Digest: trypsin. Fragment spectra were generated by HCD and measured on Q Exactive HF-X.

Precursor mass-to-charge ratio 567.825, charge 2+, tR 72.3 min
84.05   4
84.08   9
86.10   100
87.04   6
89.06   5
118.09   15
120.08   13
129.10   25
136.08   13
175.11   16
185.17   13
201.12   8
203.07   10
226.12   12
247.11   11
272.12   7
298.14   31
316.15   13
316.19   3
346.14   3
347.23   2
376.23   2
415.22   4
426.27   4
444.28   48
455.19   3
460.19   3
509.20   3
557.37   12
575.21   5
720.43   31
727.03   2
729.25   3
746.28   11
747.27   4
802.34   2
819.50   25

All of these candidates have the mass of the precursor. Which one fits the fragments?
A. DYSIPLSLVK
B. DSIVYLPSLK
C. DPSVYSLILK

Best fit: B
The matched b and y ions number 0 for A, 8 for B and 0 for C.

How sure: 99%
Identified fragments: {"y3": 347.23, "y4": 444.28, "y5": 557.37, "y6": 720.43, "y7": 819.50, "b2": 203.07, "b3": 316.15, "b4": 415.22, "y1-H2O": 129.10, "y4-H2O": 426.27, "b3-H2O": 298.14, "internal SI": 201.12, "internal IVY": 376.23, "imm(K-NH3)": 84.08, "imm(L/I)": 86.10, "imm(Y)": 136.08}